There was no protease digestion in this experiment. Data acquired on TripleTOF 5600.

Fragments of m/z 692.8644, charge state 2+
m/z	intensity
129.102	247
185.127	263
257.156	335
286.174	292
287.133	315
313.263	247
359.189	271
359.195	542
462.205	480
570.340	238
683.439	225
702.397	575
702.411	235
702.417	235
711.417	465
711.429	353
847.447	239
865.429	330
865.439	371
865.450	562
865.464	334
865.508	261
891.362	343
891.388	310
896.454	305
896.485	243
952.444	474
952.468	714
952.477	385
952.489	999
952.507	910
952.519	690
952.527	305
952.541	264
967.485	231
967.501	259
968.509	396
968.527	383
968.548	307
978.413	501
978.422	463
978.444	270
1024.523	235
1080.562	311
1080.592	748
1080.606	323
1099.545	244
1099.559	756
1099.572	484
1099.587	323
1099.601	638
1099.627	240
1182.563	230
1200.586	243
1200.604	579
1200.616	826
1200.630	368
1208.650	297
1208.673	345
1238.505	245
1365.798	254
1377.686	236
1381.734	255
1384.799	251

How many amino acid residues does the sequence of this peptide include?
Peptide length = 13 residues.

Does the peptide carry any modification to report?
No, there is none to report.

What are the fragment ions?
b2: 185.127
b3: 286.174
y3-18: 287.133
y7: 702.397
y8-18: 847.447
y8: 865.450
b8: 896.454
y9: 952.489
b9: 967.501
b10: 1080.592
y10: 1099.559
y11: 1200.604
b11: 1208.650

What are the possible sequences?
ALTFSYGRALQAS (99%)

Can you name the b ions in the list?
b2, b3, b8, b9, b10 and b11.

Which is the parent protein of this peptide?
Fructose-bisphosphate aldolase C (ALDOC, P09972), residues 297 to 309 (shared; other genes: 1).

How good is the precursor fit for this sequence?
The mass error is -0.3 ppm, as the calculated m/z is 692.8646.